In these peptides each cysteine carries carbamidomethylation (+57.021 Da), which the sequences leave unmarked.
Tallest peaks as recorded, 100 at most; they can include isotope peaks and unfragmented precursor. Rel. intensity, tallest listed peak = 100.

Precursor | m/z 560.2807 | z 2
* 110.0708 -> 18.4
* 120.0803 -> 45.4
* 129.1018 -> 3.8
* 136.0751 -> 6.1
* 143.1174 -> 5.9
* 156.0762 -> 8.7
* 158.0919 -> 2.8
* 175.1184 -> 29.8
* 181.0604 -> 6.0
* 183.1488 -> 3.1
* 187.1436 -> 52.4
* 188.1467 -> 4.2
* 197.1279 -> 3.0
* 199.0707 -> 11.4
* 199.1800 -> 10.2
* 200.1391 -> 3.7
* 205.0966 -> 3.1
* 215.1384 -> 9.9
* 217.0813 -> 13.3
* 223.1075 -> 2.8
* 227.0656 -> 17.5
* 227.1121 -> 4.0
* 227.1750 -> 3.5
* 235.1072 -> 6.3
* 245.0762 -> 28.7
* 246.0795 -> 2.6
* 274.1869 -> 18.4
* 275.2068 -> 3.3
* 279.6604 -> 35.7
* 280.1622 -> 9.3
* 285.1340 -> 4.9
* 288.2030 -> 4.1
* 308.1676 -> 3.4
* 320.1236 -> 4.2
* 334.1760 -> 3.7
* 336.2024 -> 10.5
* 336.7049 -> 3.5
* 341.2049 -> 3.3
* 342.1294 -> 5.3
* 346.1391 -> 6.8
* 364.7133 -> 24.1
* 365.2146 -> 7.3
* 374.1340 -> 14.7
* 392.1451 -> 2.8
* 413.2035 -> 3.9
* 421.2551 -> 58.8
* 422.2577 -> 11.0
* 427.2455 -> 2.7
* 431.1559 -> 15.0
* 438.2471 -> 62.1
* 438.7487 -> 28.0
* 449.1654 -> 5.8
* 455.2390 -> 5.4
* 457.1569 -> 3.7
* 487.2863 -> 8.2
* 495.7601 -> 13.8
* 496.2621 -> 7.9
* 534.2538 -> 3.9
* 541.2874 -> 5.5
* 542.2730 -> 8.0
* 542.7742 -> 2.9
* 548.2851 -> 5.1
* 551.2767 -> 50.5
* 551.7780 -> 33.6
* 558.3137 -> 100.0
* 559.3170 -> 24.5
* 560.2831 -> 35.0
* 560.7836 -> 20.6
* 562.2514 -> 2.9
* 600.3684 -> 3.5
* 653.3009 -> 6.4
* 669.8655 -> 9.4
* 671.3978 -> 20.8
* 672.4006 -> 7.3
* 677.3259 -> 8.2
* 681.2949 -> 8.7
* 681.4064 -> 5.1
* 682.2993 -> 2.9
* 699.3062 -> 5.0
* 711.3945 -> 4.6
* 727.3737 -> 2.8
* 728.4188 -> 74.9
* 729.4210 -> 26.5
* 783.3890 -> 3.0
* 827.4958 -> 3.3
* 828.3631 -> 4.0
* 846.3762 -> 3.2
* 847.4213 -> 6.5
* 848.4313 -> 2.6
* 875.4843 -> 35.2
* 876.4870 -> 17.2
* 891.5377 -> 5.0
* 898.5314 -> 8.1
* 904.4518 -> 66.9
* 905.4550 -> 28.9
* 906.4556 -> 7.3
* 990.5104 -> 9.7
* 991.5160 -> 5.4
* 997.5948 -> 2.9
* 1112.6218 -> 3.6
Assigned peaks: 175.1184 y1, 274.1869 y2, 421.2551 y3, 558.3137 y4, 279.6604 y4++, 671.3978 y5, 336.2024 y5++, 728.4188 y6, 364.7133 y6++, 875.4843 y7, 438.2471 y7++, 990.5104 y8, 495.7601 y8++, 245.0762 b2, 392.1451 b3, 449.1654 b4, 562.2514 b5, 699.3062 b6, 846.3762 b7, 158.0919 y1-NH3, 541.2874 y4-NH3, 711.3945 y6-NH3, 227.0656 b2-H2O, 374.1340 b3-H2O, 431.1559 b4-H2O, 681.2949 b6-H2O, 828.3631 b7-H2O, 217.0813 a2, 534.2538 a5, 551.2767 prec-H2O++, 560.2831 prec++, 205.0966 internal FG, 285.1340 internal HF, 320.1236 internal DFG, 455.2390 internal FGLH, 110.0708 imm H, 120.0803 imm F, 246.0795 b2 iso1, 280.1622 y4++ iso1, 336.7049 y5++ iso1, 365.2146 y6++ iso1, 422.2577 y3 iso1, 438.7487 y7++ iso1, 496.2621 y8++ iso1, 551.7780 prec-H2O++ iso1, 559.3170 y4 iso1, 560.7836 prec++ iso1, 672.4006 y5 iso1, 682.2993 b6-H2O iso1, 729.4210 y6 iso1, 876.4870 y7 iso1, 991.5160 y8 iso1
Best match: EDFGLHFVR
Assignment confidence: 99%
Mods: none | Calculated monoisotopic mass: 1118.5509 Da | Explained intensity: 72% | Backbone bonds with an ion: 8 of 8 | From protein: Inositol polyphosphate 5-phosphatase K (INPP5K, Q9BT40) | Protein positions: 198-206 | Cleavage: one end was not made by the enzyme

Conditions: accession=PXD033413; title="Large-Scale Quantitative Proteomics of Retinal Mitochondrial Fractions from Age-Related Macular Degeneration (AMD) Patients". Material from Homo sapiens was analysed. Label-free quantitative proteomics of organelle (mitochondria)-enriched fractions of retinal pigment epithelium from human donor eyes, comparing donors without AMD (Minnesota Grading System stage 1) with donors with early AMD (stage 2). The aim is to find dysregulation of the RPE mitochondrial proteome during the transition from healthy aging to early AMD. Experimental condition: material: retinal pigment epithelium, organelle-enriched fraction; clinical group: early AMD (Minnesota Grading System stage 2). The digest was prepared with trypsin. Instrument for these spectra: Orbitrap Fusion Lumos.